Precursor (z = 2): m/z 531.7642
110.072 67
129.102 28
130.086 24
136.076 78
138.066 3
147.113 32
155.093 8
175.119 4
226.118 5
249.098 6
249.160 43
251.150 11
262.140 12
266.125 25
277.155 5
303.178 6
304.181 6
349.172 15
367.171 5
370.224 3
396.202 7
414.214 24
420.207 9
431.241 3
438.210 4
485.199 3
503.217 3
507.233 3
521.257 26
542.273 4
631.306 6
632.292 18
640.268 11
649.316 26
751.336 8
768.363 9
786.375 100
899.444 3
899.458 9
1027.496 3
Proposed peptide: YLHQTASDK
Estimated confidence: 99%
Alternative assignments: none close
PTMs: none
Cleavages seen: 8 of 8
Protein match: UDP-N-acetylmuramoylalanine--D-glutamate ligase (murD, Q03522)
Protein positions: 212-220
Protein's organism: Bacillus subtilis
Precursor neutral mass: 1061.514 Da
Order not shown by the fragments: none
Peak annotations: 110.072 immonium H | 129.102 y1-H2O | 130.086 y1-NH3 | 136.076 immonium Y | 147.113 y1 | 249.160 a2 | 251.150 int(LH) | 262.140 y2 | 266.125 int(HQ) | 277.155 b2 | 349.172 y3 | 367.171 int(HQT) | 396.202 b3-H2O | 414.214 b3 | 420.207 y4 | 438.210 int(HQTA) | 521.257 y5 | 542.273 b4 | 631.306 y6-H2O | 632.292 y6-NH3 | 649.316 y6 | 768.363 y7-H2O | 786.375 y7 | 899.458 y8

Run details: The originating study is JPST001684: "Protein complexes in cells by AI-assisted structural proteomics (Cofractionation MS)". The sample originates from Bacillus subtilis subsp. subtilis str. 168. Experimental condition: strain: 168. Enzymatic digestion was performed using trypsin. Run on Q Exactive.